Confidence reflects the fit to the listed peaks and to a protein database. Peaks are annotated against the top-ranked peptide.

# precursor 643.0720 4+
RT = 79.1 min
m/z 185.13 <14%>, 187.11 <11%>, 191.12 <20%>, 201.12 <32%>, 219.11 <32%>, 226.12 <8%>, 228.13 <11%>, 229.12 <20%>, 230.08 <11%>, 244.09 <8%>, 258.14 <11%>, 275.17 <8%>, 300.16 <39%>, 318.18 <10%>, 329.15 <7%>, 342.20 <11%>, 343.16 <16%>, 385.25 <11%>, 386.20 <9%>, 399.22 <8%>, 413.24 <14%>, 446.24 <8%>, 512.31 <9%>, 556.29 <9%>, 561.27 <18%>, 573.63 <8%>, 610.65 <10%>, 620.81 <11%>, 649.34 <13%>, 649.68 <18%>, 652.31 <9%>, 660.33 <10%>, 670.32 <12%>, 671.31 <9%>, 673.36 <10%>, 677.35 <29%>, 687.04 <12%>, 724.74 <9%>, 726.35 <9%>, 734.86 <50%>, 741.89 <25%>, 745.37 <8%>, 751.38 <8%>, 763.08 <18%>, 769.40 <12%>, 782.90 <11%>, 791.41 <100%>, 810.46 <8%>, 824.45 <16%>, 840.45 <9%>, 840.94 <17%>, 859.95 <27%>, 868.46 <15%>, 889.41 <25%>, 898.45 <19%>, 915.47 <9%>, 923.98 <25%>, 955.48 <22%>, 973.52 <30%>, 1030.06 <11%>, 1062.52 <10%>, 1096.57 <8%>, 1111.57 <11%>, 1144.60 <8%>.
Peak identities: y2 +QK 275.17, y6 810.46, y8 +WD 1111.57, y8²⁺ 556.29, y9²⁺ +E 620.81, y10²⁺ +L 677.35, y11²⁺ +D 734.86, y12²⁺ +L 791.41, y13²⁺ +V 840.94, y14²⁺ +D 898.45, y15²⁺ +N 955.48, y17²⁺ +DV 1062.52, b2 +FA 219.11, b3 +V 318.18, b4 +Q 446.24, b5 +D 561.27, b6 +V 660.33, b8 +ND 889.41, y2-NH3 258.14, y3-H2O 386.20, y11-NH3²⁺ 726.35, y12-NH3²⁺ 782.90, a2 191.12, int(LD-CO) 201.12, int(VQ) 228.13, int(LD) 229.12, int(ND) 230.08, int(QD) 244.09, int(DVN) 329.15, int(LDL) 342.20, int(VQD) 343.16
Assignment: FAVQDVNDVLDLEWDRHLEQK (prob. 99%)
Elemental formula: C114H173N31O37 | Monoisotopic mass: 2568.2609 Da | Cleavages seen: 14 of 20 | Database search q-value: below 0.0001 | Taxon: Mus musculus | Measured neutral mass: 2568.259 Da | Stretches of unproven order: F1-A2, W14-D15, R16-E19, Q20-K21

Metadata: Species of origin: Mus musculus. Sample conditions: strain: NRAS-mutated mouse melanoma cells; material: cultured melanoma cells; medium: HAM F-12 with 10% fetal bovine serum; extract: anti-ARAF immunoprecipitation, on-bead tryptic digest. The digest was prepared with trypsin. MS2 spectra: HCD, acquired on Q Exactive HF-X.